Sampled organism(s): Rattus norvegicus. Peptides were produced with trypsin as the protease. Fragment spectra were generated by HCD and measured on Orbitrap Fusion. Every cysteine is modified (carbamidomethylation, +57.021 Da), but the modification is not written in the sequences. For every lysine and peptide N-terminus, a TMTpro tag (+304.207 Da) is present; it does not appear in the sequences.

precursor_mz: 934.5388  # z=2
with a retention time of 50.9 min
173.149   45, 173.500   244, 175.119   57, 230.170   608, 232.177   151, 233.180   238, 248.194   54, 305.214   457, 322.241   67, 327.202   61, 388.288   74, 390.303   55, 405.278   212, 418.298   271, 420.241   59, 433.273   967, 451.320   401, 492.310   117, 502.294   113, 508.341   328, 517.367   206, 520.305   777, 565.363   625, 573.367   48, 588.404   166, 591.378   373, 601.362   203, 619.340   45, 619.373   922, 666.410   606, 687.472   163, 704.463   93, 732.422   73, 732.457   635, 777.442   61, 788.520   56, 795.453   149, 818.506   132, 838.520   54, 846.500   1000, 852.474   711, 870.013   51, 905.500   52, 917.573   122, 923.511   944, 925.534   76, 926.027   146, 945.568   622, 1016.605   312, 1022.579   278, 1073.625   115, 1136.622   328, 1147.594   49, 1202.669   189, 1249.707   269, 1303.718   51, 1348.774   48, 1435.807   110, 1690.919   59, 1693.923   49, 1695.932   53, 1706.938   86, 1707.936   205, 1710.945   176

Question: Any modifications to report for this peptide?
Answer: No, there is none to report.

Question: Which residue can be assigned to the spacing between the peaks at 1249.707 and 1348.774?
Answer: Delta = 99.067; match: valine (V) (residue mass 99.068).

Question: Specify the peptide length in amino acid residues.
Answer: The peptide has 13 residues.

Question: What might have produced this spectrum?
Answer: QSVLNVAGETGGK (confidence 0.99)

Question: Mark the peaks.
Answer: whole tag (305.21); internal VLN (327.20); a1 (405.28); b1 (433.27); y1 (451.32); a2 (492.31); b2-H2O (502.29); y2 (508.34); b2 (520.31); y3 (565.36); a3 (591.38); b3-H2O (601.36); b3 (619.37); y4 (666.41); a4 (704.46); b4 (732.46); y5-H2O (777.44); y5 (795.45); a5 (818.51); b5 (846.50); y6 (852.47); y7-H2O (905.50); a6 (917.57); y7 (923.51); prec-H2O++ (925.53); prec-NH3++ (926.03); b6 (945.57); b7 (1016.61); y8 (1022.58); b8 (1073.63); y9 (1136.62); b9 (1202.67); y10 (1249.71); b10 (1303.72); y11 (1348.77); y12 (1435.81)

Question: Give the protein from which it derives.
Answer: Sodium-dependent neutral amino acid transporter SLC6A17 (Slc6a17, P31662), residues 35 to 47.

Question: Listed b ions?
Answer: b1, b2, b3, b4, b5, b6, b7, b8, b9 and b10.

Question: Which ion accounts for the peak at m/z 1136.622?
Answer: Ion y9 is the peak at m/z 1136.622: the last 9 residues (NVAGETGGK), charge 1+.